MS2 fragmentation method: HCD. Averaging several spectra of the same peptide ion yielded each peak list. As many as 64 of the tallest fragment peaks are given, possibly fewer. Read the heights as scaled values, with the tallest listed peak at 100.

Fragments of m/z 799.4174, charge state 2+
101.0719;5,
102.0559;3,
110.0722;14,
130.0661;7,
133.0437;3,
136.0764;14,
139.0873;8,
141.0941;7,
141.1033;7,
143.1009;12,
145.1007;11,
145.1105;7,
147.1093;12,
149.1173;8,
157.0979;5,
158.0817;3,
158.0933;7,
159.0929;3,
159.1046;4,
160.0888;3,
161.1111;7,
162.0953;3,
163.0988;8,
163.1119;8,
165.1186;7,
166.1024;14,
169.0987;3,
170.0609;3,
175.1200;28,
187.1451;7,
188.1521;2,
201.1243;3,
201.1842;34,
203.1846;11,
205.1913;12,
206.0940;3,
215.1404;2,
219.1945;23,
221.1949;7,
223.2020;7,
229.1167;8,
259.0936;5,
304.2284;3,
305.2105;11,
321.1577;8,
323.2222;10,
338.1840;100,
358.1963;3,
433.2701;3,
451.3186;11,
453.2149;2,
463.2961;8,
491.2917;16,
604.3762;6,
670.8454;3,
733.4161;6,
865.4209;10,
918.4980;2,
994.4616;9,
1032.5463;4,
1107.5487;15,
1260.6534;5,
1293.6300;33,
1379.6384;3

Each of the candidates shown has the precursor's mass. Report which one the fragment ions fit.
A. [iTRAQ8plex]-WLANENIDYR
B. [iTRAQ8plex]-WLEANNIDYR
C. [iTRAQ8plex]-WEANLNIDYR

[iTRAQ8plex]-WLEANNIDYR, candidate B. Looking at matched b and y ions, we get 10 for A, 12 for B and 8 for C.

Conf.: confident
Ions assigned: 175.12 (y1) | 338.18 (y2) | 453.21 (y3) | 865.42 (y7) | 994.46 (y8) | 1107.55 (y9) | 491.29 (b1) | 604.38 (b2) | 733.42 (b3) | 918.50 (b5) | 1032.55 (b6) | 1260.65 (b8) | 158.09 (y1-NH3) | 321.16 (y2-NH3) | 463.30 (a1) | 102.06 (E immonium) | 136.08 (Y immonium) | 159.09 (W immonium) | 305.21 (whole tag)